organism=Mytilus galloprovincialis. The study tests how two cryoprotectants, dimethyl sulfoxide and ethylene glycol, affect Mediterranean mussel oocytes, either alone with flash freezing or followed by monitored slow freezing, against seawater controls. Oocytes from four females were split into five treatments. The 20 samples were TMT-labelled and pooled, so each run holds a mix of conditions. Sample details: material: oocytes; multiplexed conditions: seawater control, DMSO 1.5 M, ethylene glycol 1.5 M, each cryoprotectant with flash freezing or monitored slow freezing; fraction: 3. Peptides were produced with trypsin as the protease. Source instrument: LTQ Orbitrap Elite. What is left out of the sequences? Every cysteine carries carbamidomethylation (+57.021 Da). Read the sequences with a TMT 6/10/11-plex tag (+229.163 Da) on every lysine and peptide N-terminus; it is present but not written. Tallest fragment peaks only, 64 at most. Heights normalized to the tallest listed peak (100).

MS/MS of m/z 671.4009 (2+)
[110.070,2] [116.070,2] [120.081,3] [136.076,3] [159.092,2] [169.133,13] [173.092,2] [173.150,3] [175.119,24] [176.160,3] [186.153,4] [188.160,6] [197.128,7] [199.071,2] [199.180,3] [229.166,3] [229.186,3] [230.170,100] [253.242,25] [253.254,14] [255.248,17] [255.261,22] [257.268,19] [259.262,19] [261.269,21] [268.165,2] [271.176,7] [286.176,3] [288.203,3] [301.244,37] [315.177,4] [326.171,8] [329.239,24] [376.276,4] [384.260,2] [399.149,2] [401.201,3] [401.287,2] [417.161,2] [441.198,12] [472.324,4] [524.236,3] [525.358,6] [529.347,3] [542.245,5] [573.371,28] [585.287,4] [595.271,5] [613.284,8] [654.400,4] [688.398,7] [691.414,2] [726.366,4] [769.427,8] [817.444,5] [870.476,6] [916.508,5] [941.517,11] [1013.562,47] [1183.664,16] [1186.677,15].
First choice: VPVEDTALIR
Conf.: 99%
Precursor error: +0.4 ppm
Cleavages seen: 9 of 9
Species: Mytilus galloprovincialis
Precursor neutral mass: 1340.787 Da
Peak assignments: 175.119 = y1; 230.170 = whole tag; 268.165 = internal TAL-H2O; 271.176 = y2-NH3; 286.176 = internal TAL; 288.203 = y2; 301.244 = a1; 326.171 = internal PVE; 329.239 = b1; 384.260 = y3-NH3; 401.201 = internal DTAL; 401.287 = y3; 417.161 = internal EDTA; 441.198 = internal PVED; 472.324 = y4; 525.358 = b3; 542.245 = internal PVEDT; 573.371 = y5; 613.284 = internal PVEDTA; 654.400 = b4; 688.398 = y6; 769.427 = b5; 817.444 = y7; 870.476 = b6; 916.508 = y8; 941.517 = b7; 1013.562 = y9